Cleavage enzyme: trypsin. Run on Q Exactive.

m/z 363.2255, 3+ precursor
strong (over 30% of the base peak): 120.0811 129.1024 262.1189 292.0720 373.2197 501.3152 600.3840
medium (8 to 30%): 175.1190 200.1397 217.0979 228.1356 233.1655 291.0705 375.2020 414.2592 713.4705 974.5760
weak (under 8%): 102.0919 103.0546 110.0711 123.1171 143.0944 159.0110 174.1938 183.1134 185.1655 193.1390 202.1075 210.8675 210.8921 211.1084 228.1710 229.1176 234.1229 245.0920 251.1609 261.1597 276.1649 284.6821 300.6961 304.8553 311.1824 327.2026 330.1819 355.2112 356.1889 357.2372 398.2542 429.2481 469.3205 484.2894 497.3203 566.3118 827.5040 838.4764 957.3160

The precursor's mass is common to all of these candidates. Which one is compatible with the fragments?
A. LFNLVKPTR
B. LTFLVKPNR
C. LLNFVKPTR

Final answer: A, LFNLVKPTR. Looking at matched b and y ions, we get 14 for A, 2 for B and 8 for C.

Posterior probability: 99%
Peaks accounted for:
120.0811: immonium F
175.1190: y1
200.1397: int(NL-CO)
228.1356: int(NL)
228.1710: int(VK)
233.1655: a2
234.1229: int(FN-CO)
251.1609: y4 2+
261.1597: b2
262.1189: int(FN)
276.1649: y2
300.6961: y5 2+
327.2026: int(NLV)
355.2112: y3-H2O
356.1889: y3-NH3
357.2372: y6 2+
373.2197: y3
375.2020: b3
414.2592: y7 2+
484.2894: y4-NH3
501.3152: y4
600.3840: y5
713.4705: y6
827.5040: y7
974.5760: y8